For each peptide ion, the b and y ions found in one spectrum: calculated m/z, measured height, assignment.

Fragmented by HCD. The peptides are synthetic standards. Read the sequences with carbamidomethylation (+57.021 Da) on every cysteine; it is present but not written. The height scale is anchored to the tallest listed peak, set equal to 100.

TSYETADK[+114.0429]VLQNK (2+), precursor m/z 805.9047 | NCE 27
147.113 13 y1
189.087 18 b2
261.156 53 y2
352.150 18 b3
389.214 45 y3
481.193 28 b4
502.298 73 y4
565.812 15 y9^2
582.241 11 b5
601.367 33 y5
630.333 21 y10^2
653.278 6 b6
711.865 72 y11^2
755.381 18 y12^2
768.305 11 b7
843.505 33 y6
958.532 61 y7
1010.443 15 b8
1029.569 79 y8
1109.511 29 b9
1130.616 100 y9
1222.595 27 b10
1259.659 51 y10
1350.654 16 b11
1422.722 15 y11
1464.697 5 b12

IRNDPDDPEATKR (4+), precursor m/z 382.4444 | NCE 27
175.119 6 y1
202.634 1 y3^2
234.470 2 y6^3
238.153 5 y4^2
250.135 21 b4^2
270.192 6 b2
298.661 2 b5^2
302.674 1 y5^2
303.214 3 y2
343.505 20 y9^3
351.201 100 y6^2
356.175 4 b6^2
384.235 18 b3
404.262 9 y3
408.714 18 y7^2
413.688 2 b7^2
466.228 21 y8^2
471.895 4 y12^3
475.299 25 y4
499.262 59 b4
514.754 24 y9^2
596.315 2 b5
604.341 16 y5
701.394 23 y6
711.342 3 b6
816.421 4 y7
826.369 1 b7
931.448 4 y8

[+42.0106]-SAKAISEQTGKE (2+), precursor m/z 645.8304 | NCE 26
148.060 8 y1
201.087 2 b2
276.155 29 y2
329.182 33 b3
333.177 40 y3
400.219 95 b4
434.225 40 y4
479.746 4 b9^2
513.303 76 b5
545.791 46 y10^2
562.283 22 y5
572.304 8 b11^2
581.309 45 y11^2
600.335 14 b6
691.326 18 y6
729.378 12 b7
778.358 95 y7
857.436 15 b8
891.442 76 y8
958.484 16 b9
962.479 100 y9
1015.505 15 b10
1090.574 6 y10
1143.600 5 b11